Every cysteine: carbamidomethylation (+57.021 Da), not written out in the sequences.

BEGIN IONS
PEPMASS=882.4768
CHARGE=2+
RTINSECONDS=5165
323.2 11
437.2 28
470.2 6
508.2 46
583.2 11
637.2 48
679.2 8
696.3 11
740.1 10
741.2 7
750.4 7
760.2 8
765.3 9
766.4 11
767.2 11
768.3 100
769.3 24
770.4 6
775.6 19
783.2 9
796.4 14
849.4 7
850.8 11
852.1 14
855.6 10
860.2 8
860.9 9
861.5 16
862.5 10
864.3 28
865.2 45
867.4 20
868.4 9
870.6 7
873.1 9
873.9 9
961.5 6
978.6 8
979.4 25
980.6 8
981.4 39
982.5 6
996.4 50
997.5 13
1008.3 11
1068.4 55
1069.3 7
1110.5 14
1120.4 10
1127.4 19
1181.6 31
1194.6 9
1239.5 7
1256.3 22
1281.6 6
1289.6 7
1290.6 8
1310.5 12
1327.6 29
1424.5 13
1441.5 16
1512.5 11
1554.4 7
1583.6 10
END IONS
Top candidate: LIINELSNVMEANAAR(+6) [almost certain, 99%]
Mods: a heavy SILAC label on R16
Formula: C68[13C]6H128N22O25S
Theoretical neutral mass: 1762.9343 Da
Precursor error: +2.7 ppm
Observed mass: 1762.939 Da
Order not shown by the fragments: none
Fragment matches: y(3) = 323.2 | y(5) = 508.2 | y(6) = 637.2 | y(7) = 768.3 | y(8) = 867.4 | y(9) = 981.4 | y(10) = 1068.4 | y(11) = 1181.6 | y(12) = 1310.5 | y(13) = 1424.5 | b(5) = 583.2 | b(6) = 696.3 | b(7) = 783.2 | b(9) = 996.4 | b(10) = 1127.4 | b(11) = 1256.3 | b(12) = 1327.6 | b(13) = 1441.5 | b(14) = 1512.5 | b(15) = 1583.6 | y(7)-H2O = 750.4 | y(8)-H2O = 849.4 | y(14)-H2O(2+) = 760.2 | b(6)-NH3 = 679.2 | b(7)-H2O = 765.3 | b(7)-NH3 = 766.4 | b(9)-H2O = 978.6 | b(9)-NH3 = 979.4 | b(10)-NH3 = 1110.5 | b(11)-NH3 = 1239.5 | y(4) or b(4)-NH3 = 437.2 | y(7)+i = 769.3 | y(8)+i = 868.4 | y(9)+i = 982.5 | b(9)+i = 997.5 | y(10)+i = 1069.3

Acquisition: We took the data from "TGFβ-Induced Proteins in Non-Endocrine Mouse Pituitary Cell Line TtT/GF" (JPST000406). This sample is of Mus musculus origin. Sample conditions: strain: TtT/GF; material: cultured cells; silac mix: vehicle (light) and SB431542 TGFβ receptor I inhibitor (heavy); fraction: fraction 4. Proteins were proteolysed with trypsin. Note that the instrument was LTQ Orbitrap. Expect fragment mass errors of up to 0.5 m/z.